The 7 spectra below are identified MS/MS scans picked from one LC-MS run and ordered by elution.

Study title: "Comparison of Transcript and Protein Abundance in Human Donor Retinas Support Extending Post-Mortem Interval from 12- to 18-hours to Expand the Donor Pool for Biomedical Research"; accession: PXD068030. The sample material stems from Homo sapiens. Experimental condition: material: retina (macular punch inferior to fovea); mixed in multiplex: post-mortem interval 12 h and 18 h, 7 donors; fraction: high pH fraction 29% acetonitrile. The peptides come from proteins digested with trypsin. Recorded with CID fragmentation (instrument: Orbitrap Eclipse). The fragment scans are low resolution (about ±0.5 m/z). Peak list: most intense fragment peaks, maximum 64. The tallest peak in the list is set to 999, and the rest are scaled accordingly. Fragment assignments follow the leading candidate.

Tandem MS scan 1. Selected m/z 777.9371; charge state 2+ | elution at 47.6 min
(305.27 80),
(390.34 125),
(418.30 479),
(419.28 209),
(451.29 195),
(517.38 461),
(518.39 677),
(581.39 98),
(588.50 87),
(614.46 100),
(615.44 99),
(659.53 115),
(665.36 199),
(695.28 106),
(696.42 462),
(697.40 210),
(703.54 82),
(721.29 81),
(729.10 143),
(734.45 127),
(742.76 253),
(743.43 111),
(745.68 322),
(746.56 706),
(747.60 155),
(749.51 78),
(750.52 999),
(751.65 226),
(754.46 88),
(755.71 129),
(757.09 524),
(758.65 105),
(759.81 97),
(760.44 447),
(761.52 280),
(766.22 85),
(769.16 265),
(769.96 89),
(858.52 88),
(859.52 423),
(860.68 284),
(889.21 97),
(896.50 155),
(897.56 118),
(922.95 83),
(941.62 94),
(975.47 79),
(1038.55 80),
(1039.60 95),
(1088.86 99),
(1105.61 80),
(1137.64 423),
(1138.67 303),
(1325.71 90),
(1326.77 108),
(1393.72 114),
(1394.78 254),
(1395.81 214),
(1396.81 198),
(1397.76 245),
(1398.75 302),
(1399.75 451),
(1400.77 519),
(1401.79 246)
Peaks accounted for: 390.34 is a1, 418.30 is b1, 451.29 is y1, 581.39 is b2, 614.46 is y2, 696.42 is b3, 697.40 is b3 isotope, 754.46 is y4-H2O, 769.16 is precursor-H2O²⁺, 859.52 is y5, 860.68 is y5 isotope, 941.62 is b6, 1137.64 is y7, 1138.67 is y7 isotope
Ranked matches:
1. [TMTpro]-IYDSGTYK[TMTpro]: 0.95
Theoretical neutral mass: 1553.8587 Da; Precursor mass error: +0.6 ppm; Share of listed intensity explained: 25%; Organism: Homo sapiens; Observed mass: 1553.860 Da; Residues the ladder does not order: S4-T6

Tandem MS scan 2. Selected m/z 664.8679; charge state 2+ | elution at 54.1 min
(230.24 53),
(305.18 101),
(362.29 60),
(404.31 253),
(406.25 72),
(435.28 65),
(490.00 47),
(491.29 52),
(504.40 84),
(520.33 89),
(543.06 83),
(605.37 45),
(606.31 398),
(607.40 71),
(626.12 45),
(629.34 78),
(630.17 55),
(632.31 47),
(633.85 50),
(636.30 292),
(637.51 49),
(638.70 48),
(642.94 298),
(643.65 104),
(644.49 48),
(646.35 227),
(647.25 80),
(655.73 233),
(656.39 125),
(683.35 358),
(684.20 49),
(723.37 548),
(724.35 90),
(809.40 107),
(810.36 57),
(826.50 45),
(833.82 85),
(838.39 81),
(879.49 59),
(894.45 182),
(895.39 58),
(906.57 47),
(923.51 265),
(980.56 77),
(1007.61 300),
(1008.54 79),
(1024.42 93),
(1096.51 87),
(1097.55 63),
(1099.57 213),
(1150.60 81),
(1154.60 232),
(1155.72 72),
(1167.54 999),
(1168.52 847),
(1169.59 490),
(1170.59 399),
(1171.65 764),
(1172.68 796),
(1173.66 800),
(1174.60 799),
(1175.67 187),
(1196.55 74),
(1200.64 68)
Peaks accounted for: 305.18 is y2-NH3, 406.25 is b1, 435.28 is y3, 520.33 is b2, 629.34 is y5-NH3, 646.35 is y5, 647.25 is y5 isotope, 655.73 is precursor-H2O²⁺, 683.35 is b3, 684.20 is b3 isotope, 809.40 is y6, 810.36 is y6 isotope, 894.45 is b5, 895.39 is b5 isotope, 923.51 is y7, 1007.61 is b6, 1008.54 is b6 isotope, 1154.60 is b7, 1155.72 is b7 isotope
Ranked matches:
1. [TMTpro]-TNYPNIFR: 0.90
Theoretical neutral mass: 1327.7209 Da; Precursor mass error: +0.2 ppm; Share of listed intensity explained: 21%; Observed mass: 1327.721 Da; Residues the ladder does not order: P4-N5

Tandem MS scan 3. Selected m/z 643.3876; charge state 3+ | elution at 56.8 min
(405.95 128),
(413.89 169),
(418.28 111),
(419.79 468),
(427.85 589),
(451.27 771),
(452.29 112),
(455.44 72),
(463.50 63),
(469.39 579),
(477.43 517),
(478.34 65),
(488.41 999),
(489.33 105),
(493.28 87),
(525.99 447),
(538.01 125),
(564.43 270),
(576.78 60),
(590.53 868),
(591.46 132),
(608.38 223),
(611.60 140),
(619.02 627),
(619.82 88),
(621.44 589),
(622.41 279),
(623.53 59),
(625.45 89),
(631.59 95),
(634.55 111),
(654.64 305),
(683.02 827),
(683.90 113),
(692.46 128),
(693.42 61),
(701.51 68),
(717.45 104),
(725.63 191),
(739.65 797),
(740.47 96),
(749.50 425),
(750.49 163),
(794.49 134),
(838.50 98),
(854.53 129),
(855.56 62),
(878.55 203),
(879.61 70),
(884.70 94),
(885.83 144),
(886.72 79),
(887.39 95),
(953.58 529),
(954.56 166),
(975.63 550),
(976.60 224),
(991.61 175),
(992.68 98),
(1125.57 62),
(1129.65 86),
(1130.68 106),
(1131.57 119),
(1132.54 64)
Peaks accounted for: 418.28 is b1, 419.79 is b5²⁺, 451.27 is y1, 452.29 is y1 isotope, 469.39 is b6²⁺, 525.99 is b7²⁺, 564.43 is y2, 590.53 is b8²⁺, 619.02 is b9²⁺, 621.44 is y3, 622.41 is y3 isotope, 654.64 is b10²⁺, 683.02 is b11²⁺, 692.46 is y4, 693.42 is y4 isotope, 701.51 is b4, 739.65 is b12²⁺, 749.50 is y5, 750.49 is y5 isotope, 838.50 is b5, 878.55 is y6, 879.61 is y6 isotope, 991.61 is y7, 992.68 is y7 isotope
Ranked matches:
1. [TMTpro]-LPEGHVLEGAGLK[TMTpro]: 0.99
Theoretical neutral mass: 1927.1388 Da; Precursor mass error: +1.1 ppm; Share of listed intensity explained: 55%; Organism: Homo sapiens; Observed mass: 1927.141 Da; Residues the ladder does not order: P2-G4

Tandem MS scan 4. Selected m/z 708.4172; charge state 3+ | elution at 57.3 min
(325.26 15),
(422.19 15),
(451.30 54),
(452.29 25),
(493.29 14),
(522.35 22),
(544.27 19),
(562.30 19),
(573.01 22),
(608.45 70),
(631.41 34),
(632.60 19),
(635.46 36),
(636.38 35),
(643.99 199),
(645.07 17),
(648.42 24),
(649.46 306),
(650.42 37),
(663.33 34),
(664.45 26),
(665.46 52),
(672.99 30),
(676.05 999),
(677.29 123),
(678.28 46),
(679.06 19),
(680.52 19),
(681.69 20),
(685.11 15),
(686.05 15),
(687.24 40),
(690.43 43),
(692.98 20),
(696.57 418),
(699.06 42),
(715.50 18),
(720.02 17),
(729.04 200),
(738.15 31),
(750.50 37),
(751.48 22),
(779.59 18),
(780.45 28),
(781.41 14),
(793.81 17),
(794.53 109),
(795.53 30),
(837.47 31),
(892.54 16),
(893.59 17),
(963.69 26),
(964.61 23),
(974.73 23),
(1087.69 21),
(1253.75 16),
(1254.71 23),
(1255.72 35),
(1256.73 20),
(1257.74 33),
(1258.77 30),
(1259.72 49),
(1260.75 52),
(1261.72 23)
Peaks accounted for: 451.30 is y1, 573.01 is b8²⁺, 643.99 is b10²⁺, 649.46 is y3, 650.42 is y3 isotope, 665.46 is y11²⁺, 729.04 is b12-H2O²⁺, 750.50 is y4, 751.48 is y4 isotope, 794.53 is b4, 795.53 is b4 isotope, 837.47 is y5, 1087.69 is b7
Ranked matches:
1. [TMTpro]-VQVYPPVGAASTPTK[TMTpro]: 0.90
Theoretical neutral mass: 2122.2283 Da; Precursor mass error: +0.7 ppm; Share of listed intensity explained: 29%; Organism: Homo sapiens; Observed mass: 2122.230 Da; Residues the ladder does not order: V1-Y4, P5-V7, P13-T14

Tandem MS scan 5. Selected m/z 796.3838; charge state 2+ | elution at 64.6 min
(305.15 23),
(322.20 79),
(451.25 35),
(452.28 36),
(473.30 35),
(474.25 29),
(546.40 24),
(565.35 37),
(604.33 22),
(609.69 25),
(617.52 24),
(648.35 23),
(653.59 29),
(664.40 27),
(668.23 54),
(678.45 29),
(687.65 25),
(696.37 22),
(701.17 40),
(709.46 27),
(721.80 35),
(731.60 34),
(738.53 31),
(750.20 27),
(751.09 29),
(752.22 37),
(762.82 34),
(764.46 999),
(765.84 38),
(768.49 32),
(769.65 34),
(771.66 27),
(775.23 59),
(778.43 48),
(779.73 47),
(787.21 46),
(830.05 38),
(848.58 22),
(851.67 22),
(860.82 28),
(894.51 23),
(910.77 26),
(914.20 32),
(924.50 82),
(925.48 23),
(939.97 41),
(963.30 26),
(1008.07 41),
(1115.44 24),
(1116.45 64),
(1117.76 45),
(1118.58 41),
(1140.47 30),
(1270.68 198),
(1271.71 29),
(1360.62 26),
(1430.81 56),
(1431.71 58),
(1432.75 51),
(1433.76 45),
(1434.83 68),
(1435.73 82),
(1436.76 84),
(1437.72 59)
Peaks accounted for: 452.28 is b1, 565.35 is b2, 668.23 is y5, 678.45 is b3, 914.20 is y7, 924.50 is b5, 925.48 is b5 isotope, 1140.47 is y9, 1360.62 is b8
Ranked matches:
1. [TMTpro]-FILMDC[Carbamidomethyl]M[Oxidation]EGR: 0.90
Theoretical neutral mass: 1590.7529 Da; Precursor mass error: +0.1 ppm; Share of listed intensity explained: 10%; Organism: Homo sapiens; Observed mass: 1590.753 Da; Residues the ladder does not order: M4-D5, C6-E8, G9-R10

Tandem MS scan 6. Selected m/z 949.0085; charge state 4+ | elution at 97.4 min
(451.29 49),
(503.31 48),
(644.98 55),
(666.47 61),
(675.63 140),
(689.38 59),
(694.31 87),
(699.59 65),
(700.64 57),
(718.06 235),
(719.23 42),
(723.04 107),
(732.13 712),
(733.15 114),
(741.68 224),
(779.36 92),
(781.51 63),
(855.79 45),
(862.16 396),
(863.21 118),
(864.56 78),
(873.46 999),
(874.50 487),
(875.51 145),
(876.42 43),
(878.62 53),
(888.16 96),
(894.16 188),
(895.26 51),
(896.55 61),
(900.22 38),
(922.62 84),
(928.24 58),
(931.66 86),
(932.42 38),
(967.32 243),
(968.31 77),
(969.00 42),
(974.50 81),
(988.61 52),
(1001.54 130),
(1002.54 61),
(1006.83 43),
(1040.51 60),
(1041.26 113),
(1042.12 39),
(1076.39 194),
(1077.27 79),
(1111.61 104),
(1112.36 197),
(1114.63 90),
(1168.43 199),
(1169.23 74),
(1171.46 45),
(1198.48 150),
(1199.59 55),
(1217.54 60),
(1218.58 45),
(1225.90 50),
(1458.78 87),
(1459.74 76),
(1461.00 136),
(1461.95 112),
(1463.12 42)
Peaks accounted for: 503.31 is y4, 675.63 is b7²⁺, 689.38 is y5, 732.13 is b8²⁺, 862.16 is b10²⁺, 873.46 is y7, 874.50 is y7 isotope, 967.32 is b12²⁺, 1001.54 is y8, 1002.54 is y8 isotope, 1076.39 is b14²⁺, 1111.61 is b15²⁺, 1114.63 is y9, 1168.43 is b16²⁺, 1225.90 is b17²⁺, 1458.78 is y12, 1459.74 is y12 isotope, 1461.00 is b21²⁺
Ranked matches:
1. [TMTpro]-K[TMTpro]PVEEGTLPYPIFAAIDNDLQPSWQEAR: 0.99
Theoretical neutral mass: 3792.0020 Da; Precursor mass error: +0.8 ppm; Share of listed intensity explained: 53%; Organism: Homo sapiens; Observed mass: 3792.005 Da; Residues the ladder does not order: K1-T7, P9-Y10, P11-I12, F13-A14, N18-D19, P22-S23, Q25-R28

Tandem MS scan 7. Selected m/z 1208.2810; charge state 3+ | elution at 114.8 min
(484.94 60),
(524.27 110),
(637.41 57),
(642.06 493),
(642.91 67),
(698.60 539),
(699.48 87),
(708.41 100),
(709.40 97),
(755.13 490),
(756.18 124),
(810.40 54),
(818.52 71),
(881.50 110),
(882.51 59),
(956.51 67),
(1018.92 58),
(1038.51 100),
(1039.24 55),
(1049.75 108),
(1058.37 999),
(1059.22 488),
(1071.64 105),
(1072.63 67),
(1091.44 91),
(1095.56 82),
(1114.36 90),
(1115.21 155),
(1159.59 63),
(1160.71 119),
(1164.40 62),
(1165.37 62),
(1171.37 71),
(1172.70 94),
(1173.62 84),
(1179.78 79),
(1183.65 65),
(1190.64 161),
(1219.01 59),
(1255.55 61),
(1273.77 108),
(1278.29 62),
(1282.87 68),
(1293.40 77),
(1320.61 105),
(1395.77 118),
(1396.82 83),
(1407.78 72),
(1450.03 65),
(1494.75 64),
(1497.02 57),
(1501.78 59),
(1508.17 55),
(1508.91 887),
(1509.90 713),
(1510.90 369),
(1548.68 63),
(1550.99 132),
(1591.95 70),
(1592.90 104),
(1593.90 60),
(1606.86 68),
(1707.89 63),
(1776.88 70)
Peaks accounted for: 524.27 is y4, 637.41 is y5, 642.06 is b10²⁺, 698.60 is b11²⁺, 708.41 is y6, 755.13 is b12²⁺, 810.40 is b5, 881.50 is b6, 882.51 is b6 isotope, 956.51 is y8, 1038.51 is b17²⁺ or b8-NH3, 1058.37 is y18²⁺, 1071.64 is y9, 1072.63 is y9 isotope, 1095.56 is b18²⁺, 1114.36 is y19²⁺, 1171.37 is y20²⁺, 1183.65 is b9, 1395.77 is b11, 1396.82 is b11 isotope, 1508.91 is b12, 1509.90 is b12 isotope, 1548.68 is y13
Ranked matches:
1. [TMTpro]-VSM[Oxidation]ATASSQVLIPEINLNDTFDTFALDFSR: 0.90
Theoretical neutral mass: 3621.8197 Da; Precursor mass error: +0.4 ppm; Share of listed intensity explained: 58%; Organism: Homo sapiens; Observed mass: 3621.821 Da; Residues the ladder does not order: V1-T5, S7-Q9, P13-L17, D19-F21, T23-F24, D27-R30